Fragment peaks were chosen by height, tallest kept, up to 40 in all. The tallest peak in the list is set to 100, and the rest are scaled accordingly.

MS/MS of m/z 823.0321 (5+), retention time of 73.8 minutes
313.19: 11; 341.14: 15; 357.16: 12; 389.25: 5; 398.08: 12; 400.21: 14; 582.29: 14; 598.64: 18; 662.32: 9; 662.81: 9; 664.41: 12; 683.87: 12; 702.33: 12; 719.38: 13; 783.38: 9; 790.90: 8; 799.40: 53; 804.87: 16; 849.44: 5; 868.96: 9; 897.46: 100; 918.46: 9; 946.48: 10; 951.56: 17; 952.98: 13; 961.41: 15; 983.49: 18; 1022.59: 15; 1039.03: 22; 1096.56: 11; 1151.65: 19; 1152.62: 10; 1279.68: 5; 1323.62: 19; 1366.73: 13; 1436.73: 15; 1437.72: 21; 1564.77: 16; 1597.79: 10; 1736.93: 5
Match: LQAQSLLPAVC(cam)HHPALPQDLQPVC(cam)ASQEASSIFKTLR - 0.90
Mods: carbamidomethylation on C11 and carbamidomethylation on C24
Matched intensity: 67%
Measured neutral mass: 4110.124 Da
Order not shown by the fragments: L1-A3, Q4-L16, P17-D19, L20-Q21, P22-V23, S30-I32, F33-K34, T35-R37
Interpreted peaks:
b3	313.19
internal PQD	341.14
internal PVC(cam)	357.16
y3	389.25
internal PQDLQ	582.29
y16+++	598.64
y5	664.41
y12++	683.87
y13++	719.38
y14-NH3++	790.90
y14++	799.40
b16++	868.96
y16++	897.46
y8	951.56
y17-NH3++	952.98
y9	1022.59
b19++	1039.03
y10	1151.65
y11	1279.68
y12	1366.73
b13-H2O	1437.72
y14	1597.79
b16	1736.93

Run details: Taxonomy: Homo sapiens. Conditions of this sample: material: urine; method: MStern blot, Q Exactive, 75 min gradient, DDA. Proteolysis: trypsin. Fragmentation = HCD.